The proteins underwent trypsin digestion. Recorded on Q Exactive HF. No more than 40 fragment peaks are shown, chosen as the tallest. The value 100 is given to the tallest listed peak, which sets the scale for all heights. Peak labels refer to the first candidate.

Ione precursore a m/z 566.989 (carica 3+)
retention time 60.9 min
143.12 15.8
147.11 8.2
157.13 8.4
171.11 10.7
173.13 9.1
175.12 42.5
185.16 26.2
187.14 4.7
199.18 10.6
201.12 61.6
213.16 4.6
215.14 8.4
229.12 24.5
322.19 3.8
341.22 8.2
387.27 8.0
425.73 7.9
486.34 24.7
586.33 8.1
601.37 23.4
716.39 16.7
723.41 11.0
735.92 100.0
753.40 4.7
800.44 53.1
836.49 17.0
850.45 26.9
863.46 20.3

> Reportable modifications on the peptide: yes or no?
No.

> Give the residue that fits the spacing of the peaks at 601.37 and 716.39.
Subtraction gives 115.02, which matches the residue mass of aspartate (D) (115.03).

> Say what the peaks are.
175.12	y1
387.27	y3
486.34	y4
601.37	y5
716.39	y6
863.46	y7
735.92	y13++
800.44	y14++
229.12	b2
723.41	b7
836.49	b8
201.12	a2
185.16	internal VI-CO
213.16	internal VI

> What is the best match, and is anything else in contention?
VEGARPLIFDDVVIR [99%]

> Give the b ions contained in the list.
b2, b7 and b8.